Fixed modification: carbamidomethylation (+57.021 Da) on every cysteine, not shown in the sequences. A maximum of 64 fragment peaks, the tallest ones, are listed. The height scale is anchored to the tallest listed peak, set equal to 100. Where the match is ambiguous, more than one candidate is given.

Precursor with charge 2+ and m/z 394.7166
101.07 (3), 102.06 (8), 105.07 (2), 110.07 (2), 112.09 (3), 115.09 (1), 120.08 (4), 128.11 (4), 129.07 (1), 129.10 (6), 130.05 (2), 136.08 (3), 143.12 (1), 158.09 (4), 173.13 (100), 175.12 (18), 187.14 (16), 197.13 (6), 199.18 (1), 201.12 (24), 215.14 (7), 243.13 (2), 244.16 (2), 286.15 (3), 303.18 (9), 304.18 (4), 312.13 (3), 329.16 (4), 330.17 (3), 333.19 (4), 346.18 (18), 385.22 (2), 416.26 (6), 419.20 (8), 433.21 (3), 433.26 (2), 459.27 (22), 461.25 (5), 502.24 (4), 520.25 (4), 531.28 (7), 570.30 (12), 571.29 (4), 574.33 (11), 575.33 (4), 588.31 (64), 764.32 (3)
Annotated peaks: 175.12 -> y1 +R | 346.18 -> y3 +GN | 459.27 -> y4 +L | 588.31 -> y5 +E | 201.12 -> b2 +SI | 330.17 -> b3 +E | 158.09 -> y1-NH3 | 329.16 -> y3-NH3 | 570.30 -> y5-H2O | 173.13 -> a2 | 215.14 -> int. IE-CO | 243.13 -> int. IE | 102.06 -> imm. E | 112.09 -> imm. R-NH3
Possible identities:
1. SIELGNR (prob. 0.90)
Molecular formula: C32H57N11O12
Precursor error: -0.2 ppm
Intensity explained: 67%
Backbone bonds with an ion: 4 of 6
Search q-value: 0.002
From protein: Heat shock protein 60 (BN1205_004250, B9PPQ1)
Taxon: Toxoplasma gondii
Observed mass: 787.419 Da
Stretches of unproven order: S1-I2, G5-N6
Probable co-eluting peptide: RFDTEDIQR [z=3] - 303.18 -> y2 | 304.18 -> b2 | 416.26 -> y3 | 419.20 -> b3 | 520.25 -> b4 | 764.32 -> b6

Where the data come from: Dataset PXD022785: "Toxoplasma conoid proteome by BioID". The sample under study is from Toxoplasma gondii RH. The sample: strain: RH Δku80 TATi; material: tachyzoites; treatment: biotin; dose: 150 µM; time: 24 h; medium: ED1 medium in human foreskin fibroblasts; extract: streptavidin pulldown. The sample was digested using trypsin. Mass spectrometer: Q Exactive.